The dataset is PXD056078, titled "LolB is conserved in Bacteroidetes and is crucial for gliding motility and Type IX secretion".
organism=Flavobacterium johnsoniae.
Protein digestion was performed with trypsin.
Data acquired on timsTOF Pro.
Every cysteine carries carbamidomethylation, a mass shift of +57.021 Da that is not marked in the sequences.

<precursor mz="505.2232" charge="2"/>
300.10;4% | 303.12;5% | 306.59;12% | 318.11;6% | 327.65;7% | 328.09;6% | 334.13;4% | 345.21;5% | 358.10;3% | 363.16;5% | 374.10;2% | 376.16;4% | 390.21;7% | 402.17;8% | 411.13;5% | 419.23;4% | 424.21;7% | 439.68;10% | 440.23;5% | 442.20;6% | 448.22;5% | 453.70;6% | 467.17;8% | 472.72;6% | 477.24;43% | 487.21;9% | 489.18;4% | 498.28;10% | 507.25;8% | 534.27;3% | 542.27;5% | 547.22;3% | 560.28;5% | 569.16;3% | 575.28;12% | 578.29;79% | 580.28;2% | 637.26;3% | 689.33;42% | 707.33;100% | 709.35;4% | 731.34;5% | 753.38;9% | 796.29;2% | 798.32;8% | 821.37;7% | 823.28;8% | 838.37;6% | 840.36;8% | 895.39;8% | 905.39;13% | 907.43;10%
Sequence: NGMETSTNR
Conf.: 99%
Molecular formula: C37H64N14O17S | Calculated monoisotopic mass: 1008.4295 Da | Mass error: +2.4 ppm | Explained intensity: 54% | Source protein: Iron complex outermembrane recepter protein (SAMN05444388_10524, A0A1M5NJI6) | Residues: 197-205 | Protein's organism: Flavobacterium johnsoniae | Precursor neutral mass: 1008.432 Da | Stretches of unproven order: T7-R9
What each peak is: 303.12 = b3, 390.21 = y3, 439.68 = y8-NH3++, 477.24 = y4, 560.28 = y5-H2O, 578.29 = y5, 689.33 = y6-H2O, 707.33 = y6, 838.37 = y7, 895.39 = y8